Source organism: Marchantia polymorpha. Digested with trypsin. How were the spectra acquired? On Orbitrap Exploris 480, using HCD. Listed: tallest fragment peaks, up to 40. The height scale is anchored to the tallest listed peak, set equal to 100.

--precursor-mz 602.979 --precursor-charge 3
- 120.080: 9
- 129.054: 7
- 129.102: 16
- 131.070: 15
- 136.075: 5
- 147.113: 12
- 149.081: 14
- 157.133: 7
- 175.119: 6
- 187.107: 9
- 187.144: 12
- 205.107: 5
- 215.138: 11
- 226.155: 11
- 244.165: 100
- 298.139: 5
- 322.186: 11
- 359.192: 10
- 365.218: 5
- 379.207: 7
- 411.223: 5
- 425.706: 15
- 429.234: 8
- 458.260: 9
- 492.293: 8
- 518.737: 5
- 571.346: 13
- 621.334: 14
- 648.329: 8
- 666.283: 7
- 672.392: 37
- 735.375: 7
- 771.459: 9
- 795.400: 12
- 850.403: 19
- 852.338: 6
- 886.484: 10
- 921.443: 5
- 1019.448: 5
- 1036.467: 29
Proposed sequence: LAHGLENDADVTLVDPK 99%
Modified residues: none
Calculated mass: 1805.9159 Da
Matched intensity: 77%
Bonds covered: 14 of 16
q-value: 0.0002
Observed mass: 1805.915 Da
Specificity: one end was not made by the enzyme
Peaks accounted for: y1-H2O (129.102), y1 (147.113), a2 (157.133), int TL-CO (187.144), int TL (215.138), y2-H2O (226.155), y2 (244.165), b3 (322.186), y3 (359.192), b4 (379.207), b8^2 (425.706), int DVTL (429.234), y4 (458.260), b5 (492.293), b10^2 (518.737), y5 (571.346), b6 (621.334), y6 (672.392), b7 (735.375), y7 (771.459), b8 (850.403), y8 (886.484), b9 (921.443), b10-NH3 (1019.448), b10 (1036.467)